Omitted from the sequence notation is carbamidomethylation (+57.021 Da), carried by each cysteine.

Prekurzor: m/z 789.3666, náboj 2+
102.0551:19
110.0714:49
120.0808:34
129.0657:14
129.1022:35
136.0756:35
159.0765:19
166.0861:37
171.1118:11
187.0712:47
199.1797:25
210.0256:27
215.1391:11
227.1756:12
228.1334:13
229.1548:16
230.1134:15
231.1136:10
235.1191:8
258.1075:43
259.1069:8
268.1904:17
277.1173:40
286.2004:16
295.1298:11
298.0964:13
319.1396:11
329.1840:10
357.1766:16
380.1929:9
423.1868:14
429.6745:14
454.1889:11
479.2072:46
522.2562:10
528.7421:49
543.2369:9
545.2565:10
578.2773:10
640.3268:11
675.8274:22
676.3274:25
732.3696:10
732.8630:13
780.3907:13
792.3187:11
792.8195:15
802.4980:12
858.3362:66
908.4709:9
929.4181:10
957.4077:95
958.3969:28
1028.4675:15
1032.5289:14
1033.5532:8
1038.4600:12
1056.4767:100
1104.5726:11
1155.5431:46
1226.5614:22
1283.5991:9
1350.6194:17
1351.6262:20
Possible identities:
  HCGVTTSDVVVAGEF, 0.99
Precursor mass error: -0.3 ppm
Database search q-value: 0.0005
Observed mass: 1576.719 Da
Peak annotations:
m/z 102.0551: immonium E
m/z 110.0714: immonium H
m/z 120.0808: immonium F
m/z 129.0657: internal-AG
m/z 159.0765: internal-GE-CO
m/z 166.0861: y1
m/z 171.1118: internal-VA
m/z 187.0712: internal-GE
m/z 228.1334: internal-VAG
m/z 258.1075: internal-AGE
m/z 277.1173: y2-H2O
m/z 295.1298: y2
m/z 298.0964: b2
m/z 357.1766: internal-VAGE
m/z 423.1868: y4
m/z 429.6745: b8 2+
m/z 454.1889: b4
m/z 479.2072: b9 2+
m/z 522.2562: y5
m/z 528.7421: b10 2+
m/z 578.2773: b11 2+
m/z 858.3362: b8
m/z 929.4181: a9
m/z 957.4077: b9
m/z 1038.4600: b10-H2O
m/z 1056.4767: b10
m/z 1155.5431: b11
m/z 1283.5991: b13

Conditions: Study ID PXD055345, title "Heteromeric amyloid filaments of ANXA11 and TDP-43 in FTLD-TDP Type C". The sample was prepared from Homo sapiens. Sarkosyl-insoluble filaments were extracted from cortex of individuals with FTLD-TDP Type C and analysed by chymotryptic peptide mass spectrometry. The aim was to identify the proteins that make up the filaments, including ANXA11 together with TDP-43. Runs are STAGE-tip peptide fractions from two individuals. The sample: material: prefrontal cortex, sarkosyl-insoluble filament extract; clinical group: FTLD-TDP type C; extract: sarkosyl-insoluble, chymotrypsin digest; fraction: 1. Protein cleavage by chymotrypsin. Instrument: Q Exactive Plus, HCD.